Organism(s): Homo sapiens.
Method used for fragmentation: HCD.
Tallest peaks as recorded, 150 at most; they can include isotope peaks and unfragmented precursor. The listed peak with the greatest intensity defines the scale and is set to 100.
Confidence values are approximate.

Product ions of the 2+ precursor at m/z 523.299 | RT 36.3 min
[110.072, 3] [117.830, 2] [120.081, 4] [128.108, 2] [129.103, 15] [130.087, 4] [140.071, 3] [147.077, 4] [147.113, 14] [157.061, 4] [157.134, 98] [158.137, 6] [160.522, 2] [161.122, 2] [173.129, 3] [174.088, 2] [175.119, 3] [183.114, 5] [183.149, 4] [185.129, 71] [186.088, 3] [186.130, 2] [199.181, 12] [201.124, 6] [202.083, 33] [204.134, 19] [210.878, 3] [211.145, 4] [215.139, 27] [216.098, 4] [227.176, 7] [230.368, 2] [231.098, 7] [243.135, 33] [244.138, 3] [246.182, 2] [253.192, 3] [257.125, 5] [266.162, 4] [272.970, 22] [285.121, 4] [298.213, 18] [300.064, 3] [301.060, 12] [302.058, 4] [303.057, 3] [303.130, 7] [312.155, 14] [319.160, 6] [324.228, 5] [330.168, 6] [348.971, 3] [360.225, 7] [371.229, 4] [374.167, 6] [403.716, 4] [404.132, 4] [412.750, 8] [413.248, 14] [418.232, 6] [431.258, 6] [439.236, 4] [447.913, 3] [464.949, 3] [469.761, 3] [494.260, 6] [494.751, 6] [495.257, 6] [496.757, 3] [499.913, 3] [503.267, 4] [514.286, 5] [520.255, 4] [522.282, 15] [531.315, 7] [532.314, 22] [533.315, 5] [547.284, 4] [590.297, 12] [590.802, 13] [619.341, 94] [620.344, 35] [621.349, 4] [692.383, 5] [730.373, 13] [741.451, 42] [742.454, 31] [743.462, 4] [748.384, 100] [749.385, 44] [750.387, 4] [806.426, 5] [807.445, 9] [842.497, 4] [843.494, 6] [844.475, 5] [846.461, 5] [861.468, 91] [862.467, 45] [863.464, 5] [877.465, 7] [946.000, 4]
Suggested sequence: ALLESTANVK
Chance of being right: 0.99
Modified residues: none
Molecular formula: C45H80N12O16
Calculated monoisotopic mass: 1044.5815 Da
Source protein: Homer protein homolog 1 (HOMER1, Q86YM7)
Residues: 200-209
Order taken from the database: A1-L2
Annotated peaks:
129.103 y1-H2O
130.087 y1-NH3
147.113 y1
157.134 a2
158.137 a2 isotope
185.129 b2
186.088 internal AN
186.130 b2 isotope
199.181 internal LL-CO
215.139 internal LE-CO
227.176 internal LL
243.135 internal LE
244.138 internal LE isotope
246.182 y2
298.213 b3
312.155 internal LES-H2O
330.168 internal LES
360.225 y3
374.167 internal STAN
413.248 y4-H2O
431.258 y4
514.286 b5
532.314 y5
533.315 y5 isotope
619.341 y6
620.344 y6 isotope
621.349 y6 2nd isotope
730.373 y7-H2O
748.384 y7
749.385 y7 isotope
750.387 y7 2nd isotope
861.468 y8
862.467 y8 isotope
863.464 y8 2nd isotope